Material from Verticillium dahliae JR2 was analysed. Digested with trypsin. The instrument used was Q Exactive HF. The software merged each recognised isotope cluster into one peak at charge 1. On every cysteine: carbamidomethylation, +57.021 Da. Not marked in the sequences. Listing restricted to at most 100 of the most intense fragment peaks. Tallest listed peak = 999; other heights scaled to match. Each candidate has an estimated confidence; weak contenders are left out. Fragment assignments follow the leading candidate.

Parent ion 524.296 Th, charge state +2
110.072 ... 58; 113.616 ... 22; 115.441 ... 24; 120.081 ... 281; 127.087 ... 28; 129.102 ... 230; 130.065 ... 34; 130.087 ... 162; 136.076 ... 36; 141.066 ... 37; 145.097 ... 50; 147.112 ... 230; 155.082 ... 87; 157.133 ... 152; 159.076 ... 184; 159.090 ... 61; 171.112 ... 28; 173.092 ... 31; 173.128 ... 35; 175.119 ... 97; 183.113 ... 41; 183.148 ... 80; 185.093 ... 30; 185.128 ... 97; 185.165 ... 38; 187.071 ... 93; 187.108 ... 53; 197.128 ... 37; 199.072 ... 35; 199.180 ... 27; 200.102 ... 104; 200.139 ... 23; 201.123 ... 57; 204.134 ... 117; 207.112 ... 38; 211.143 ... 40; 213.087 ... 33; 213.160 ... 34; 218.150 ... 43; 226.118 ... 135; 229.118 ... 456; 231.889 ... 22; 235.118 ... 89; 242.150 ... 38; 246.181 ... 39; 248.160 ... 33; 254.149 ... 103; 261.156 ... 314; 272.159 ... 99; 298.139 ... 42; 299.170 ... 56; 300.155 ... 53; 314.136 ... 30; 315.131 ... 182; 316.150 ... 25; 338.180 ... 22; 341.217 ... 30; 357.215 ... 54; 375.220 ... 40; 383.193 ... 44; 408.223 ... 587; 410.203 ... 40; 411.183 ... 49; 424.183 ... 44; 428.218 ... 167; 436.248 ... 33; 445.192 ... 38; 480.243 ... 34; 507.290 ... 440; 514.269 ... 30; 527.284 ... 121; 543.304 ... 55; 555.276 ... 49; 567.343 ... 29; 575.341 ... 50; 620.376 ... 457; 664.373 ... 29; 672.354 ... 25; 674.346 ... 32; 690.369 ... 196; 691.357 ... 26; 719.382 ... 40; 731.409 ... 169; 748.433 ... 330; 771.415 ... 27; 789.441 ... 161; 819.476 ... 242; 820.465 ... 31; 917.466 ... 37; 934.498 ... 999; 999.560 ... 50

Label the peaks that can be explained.
120.081 -> immonium F | 129.102 -> y1-H2O | 130.087 -> y1-NH3 | 147.112 -> y1 | 159.076 -> N[+0.9840]A-CO internal | 185.165 -> LV-CO internal | 187.071 -> N[+0.9840]A internal | 187.108 -> y2-NH3 | 200.102 -> AQ internal | 201.123 -> a2 | 204.134 -> y2 | 213.160 -> LV internal | 229.118 -> b2 | 242.150 -> QL internal | 254.149 -> y5 2+ | 261.156 -> y3 | 272.159 -> a3 | 300.155 -> b3 | 315.131 -> N[+0.9840]AQ internal | 341.217 -> QLV internal | 408.223 -> y4 | 410.203 -> b4-H2O | 411.183 -> b4-NH3 | 428.218 -> b4 | 507.290 -> y5 | 620.376 -> y6 | 731.409 -> y7-NH3 | 748.433 -> y7 | 819.476 -> y8 | 917.466 -> y9-NH3 | 934.498 -> y9

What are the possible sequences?
LN[+0.9840]AQLVFGGK
Match confidence: 99%

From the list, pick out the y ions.
y1, y2, y3, y4, y5, y6, y7, y8 and y9.